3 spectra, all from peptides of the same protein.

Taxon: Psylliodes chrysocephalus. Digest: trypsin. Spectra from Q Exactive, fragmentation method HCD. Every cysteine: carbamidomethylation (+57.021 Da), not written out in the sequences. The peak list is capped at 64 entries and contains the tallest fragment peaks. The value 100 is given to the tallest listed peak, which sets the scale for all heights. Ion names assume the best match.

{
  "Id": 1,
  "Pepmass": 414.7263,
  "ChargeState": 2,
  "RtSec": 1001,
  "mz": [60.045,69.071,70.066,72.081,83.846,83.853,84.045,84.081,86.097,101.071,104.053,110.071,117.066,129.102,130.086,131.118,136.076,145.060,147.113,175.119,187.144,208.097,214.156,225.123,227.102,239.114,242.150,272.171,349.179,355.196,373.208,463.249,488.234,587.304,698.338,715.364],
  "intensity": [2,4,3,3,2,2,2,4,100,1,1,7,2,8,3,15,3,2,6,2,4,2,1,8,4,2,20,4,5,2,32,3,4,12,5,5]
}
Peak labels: 147.113 is y1 +K, 373.208 is y3 +PE, 488.234 is y4 +D, 587.304 is y5 +V, 715.364 is y6 +Q, 242.150 is b2 +IQ, 129.102 is y1-H2O, 130.086 is y1-NH3, 355.196 is y3-H2O, 698.338 is y6-NH3, 349.179 is y6-H2O++, 225.123 is b2-NH3, 214.156 is a2, 227.102 is internal PE, 70.066 is immonium P, 72.081 is immonium V, 84.045 is immonium E-H2O, 84.081 is immonium K-NH3, 86.097 is immonium L/I, 101.071 is immonium Q
Proposed sequence: IQVDPEK
Posterior probability: 99%

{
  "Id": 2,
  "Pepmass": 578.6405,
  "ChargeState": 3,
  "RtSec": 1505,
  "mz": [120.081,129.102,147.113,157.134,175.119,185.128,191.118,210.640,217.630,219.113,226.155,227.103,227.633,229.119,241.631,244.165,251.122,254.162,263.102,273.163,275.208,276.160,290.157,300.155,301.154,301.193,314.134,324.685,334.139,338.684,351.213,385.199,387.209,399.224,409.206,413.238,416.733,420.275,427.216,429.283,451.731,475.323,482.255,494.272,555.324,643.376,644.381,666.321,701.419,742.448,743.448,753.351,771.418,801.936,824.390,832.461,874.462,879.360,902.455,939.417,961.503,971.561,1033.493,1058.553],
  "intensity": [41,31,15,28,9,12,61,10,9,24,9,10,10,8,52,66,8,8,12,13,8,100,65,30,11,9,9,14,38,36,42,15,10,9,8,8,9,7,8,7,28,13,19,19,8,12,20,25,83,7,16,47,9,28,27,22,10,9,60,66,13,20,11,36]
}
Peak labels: 147.113 is y1 +K, 275.208 is y2 +K, 475.323 is y4 +SL, 701.419 is y6 +PE, 351.213 is y6++, 832.461 is y7 +M, 416.733 is y7++, 961.503 is y8 +E, 1058.553 is y9 +P, 801.936 is y14++, 385.199 is b3 +MPR, 482.255 is b4 +P, 241.631 is b4++, 290.157 is b5++ +P, 338.684 is b6++ +P, 387.209 is b7++ +P, 902.455 is b8 +E, 451.731 is b8++, 1033.493 is b9 +M, 129.102 is y1-H2O, 874.462 is a8, 314.134 is internal PES, 427.216 is internal PESL
Proposed sequence: MPRPPPPEMPESLKK
Posterior probability: 99%
Further peaks fit a co-eluting peptide: AIDLVVDKPGK, 2+, precursor 577.84. Ions: 185.128 is b2, 300.155 is b3, 413.238 is b4, 429.283 is y4, 643.376 is y6, 742.448 is y7

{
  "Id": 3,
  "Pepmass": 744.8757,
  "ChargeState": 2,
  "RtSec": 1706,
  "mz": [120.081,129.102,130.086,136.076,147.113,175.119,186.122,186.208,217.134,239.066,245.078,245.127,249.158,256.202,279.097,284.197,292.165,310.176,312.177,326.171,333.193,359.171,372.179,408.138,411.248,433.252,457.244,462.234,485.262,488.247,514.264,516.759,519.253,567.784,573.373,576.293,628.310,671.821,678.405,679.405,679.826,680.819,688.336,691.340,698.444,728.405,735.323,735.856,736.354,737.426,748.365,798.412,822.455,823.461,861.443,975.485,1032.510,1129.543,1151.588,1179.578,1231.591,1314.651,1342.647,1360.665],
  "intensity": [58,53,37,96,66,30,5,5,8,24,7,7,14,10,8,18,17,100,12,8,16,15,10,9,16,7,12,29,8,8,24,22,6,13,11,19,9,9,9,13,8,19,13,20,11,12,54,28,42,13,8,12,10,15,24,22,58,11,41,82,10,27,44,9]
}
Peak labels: 147.113 is y1 +K, 310.176 is y2 +Y, 457.244 is y3 +F, 514.264 is y4 +G, 628.310 is y5 +N, 798.412 is y7 +GL, 688.336 is y11++, 433.252 is b3 +IYR, 691.340 is b5 +EE, 748.365 is b6 +G, 861.443 is b7 +L, 975.485 is b8 +N, 488.247 is b8++, 1032.510 is b9 +G, 516.759 is b9++, 1179.578 is b10 +F, 1342.647 is b11 +Y, 671.821 is b11++, 129.102 is y1-H2O, 130.086 is y1-NH3, 292.165 is y2-H2O, 679.826 is y11-NH3++, 249.158 is a2, 1151.588 is a10, 1314.651 is a11, 736.354 is parent-NH3++, 120.081 is immonium F, 136.076 is immonium Y
Proposed sequence: IYREEGLNGFYK
Posterior probability: 99%

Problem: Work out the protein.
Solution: Phosphate carrier protein, mitochondrial (PSYICH_LOCUS10492, A0A9P0CVK1).

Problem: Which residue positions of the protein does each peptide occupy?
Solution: IQVDPEK (89-95), IYREEGLNGFYK (203-214), MPRPPPPEMPESLKK (338-352).

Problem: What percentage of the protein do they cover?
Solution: Coverage = 34/358 residues = 9%.